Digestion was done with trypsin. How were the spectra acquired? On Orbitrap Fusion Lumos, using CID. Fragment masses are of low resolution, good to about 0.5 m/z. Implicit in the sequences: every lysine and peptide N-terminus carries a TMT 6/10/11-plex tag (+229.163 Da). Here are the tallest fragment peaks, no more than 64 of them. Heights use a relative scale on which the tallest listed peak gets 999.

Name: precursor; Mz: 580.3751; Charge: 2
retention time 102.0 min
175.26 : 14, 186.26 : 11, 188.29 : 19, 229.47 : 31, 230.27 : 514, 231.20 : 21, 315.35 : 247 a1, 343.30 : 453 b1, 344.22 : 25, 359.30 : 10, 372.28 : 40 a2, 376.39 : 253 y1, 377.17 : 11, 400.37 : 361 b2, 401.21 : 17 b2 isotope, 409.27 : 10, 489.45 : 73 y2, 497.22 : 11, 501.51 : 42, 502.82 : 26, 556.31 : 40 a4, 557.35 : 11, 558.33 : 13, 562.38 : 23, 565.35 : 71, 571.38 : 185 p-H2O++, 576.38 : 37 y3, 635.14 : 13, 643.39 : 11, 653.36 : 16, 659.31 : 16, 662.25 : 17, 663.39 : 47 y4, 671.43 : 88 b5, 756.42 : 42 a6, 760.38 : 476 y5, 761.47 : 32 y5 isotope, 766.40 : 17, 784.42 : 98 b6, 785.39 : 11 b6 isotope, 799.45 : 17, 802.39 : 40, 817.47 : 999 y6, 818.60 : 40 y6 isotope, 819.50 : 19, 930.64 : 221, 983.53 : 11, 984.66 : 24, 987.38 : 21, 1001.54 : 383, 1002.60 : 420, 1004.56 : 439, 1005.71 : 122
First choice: LGPSSLK - confident, 99%
Modifications: only the fixed ones; Intensity explained: 57%; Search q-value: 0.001; Neutral mass: 1158.736 Da; Order taken from the database: none